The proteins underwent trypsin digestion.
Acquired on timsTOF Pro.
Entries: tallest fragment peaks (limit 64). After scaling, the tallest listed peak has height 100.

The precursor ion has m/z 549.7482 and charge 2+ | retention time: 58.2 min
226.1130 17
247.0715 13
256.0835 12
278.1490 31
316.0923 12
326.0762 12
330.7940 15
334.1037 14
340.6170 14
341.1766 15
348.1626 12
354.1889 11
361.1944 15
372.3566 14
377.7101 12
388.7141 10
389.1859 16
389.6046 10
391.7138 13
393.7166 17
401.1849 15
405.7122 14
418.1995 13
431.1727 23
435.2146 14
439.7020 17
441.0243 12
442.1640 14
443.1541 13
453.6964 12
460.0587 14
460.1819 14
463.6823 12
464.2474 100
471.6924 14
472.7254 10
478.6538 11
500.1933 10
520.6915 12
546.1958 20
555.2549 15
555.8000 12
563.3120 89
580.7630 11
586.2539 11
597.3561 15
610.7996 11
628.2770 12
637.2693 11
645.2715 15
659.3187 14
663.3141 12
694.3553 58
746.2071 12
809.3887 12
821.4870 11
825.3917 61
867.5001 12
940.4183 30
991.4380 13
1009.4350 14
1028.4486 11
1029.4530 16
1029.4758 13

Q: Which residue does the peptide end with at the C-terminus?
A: Lysine [K].

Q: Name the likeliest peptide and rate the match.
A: ASDMMVSVMK [99%]

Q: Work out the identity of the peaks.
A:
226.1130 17 n/a
247.0715 13 n/a
256.0835 12 n/a
278.1490 31 y2
316.0923 12 internal SDM-H2O
326.0762 12 n/a
330.7940 15 n/a
334.1037 14 internal SDM
340.6170 14 n/a
341.1766 15 n/a
348.1626 12 n/a
354.1889 11 n/a
361.1944 15 n/a
372.3566 14 n/a
377.7101 12 n/a
388.7141 10 n/a
389.1859 16 n/a
389.6046 10 n/a
391.7138 13 n/a
393.7166 17 n/a
401.1849 15 n/a
405.7122 14 n/a
418.1995 13 n/a
431.1727 23 n/a
435.2146 14 n/a
439.7020 17 n/a
441.0243 12 n/a
442.1640 14 n/a
443.1541 13 n/a
453.6964 12 n/a
460.0587 14 n/a
460.1819 14 n/a
463.6823 12 n/a
464.2474 100 y4
471.6924 14 n/a
472.7254 10 n/a
478.6538 11 n/a
500.1933 10 n/a
520.6915 12 n/a
546.1958 20 n/a
555.2549 15 n/a
555.8000 12 n/a
563.3120 89 y5
580.7630 11 n/a
586.2539 11 n/a
597.3561 15 n/a
610.7996 11 n/a
628.2770 12 n/a
637.2693 11 n/a
645.2715 15 n/a
659.3187 14 n/a
663.3141 12 n/a
694.3553 58 y6
746.2071 12 n/a
809.3887 12 n/a
821.4870 11 n/a
825.3917 61 y7
867.5001 12 n/a
940.4183 30 y8
991.4380 13 n/a
1009.4350 14 y9-H2O
1028.4486 11 n/a
1029.4530 16 n/a
1029.4758 13 n/a

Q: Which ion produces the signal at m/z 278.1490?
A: The peak at m/z 278.1490 is y2: the last 2 residues (MK), charge 1+.

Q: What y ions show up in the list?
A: y2, y4, y5, y6, y7 and y8.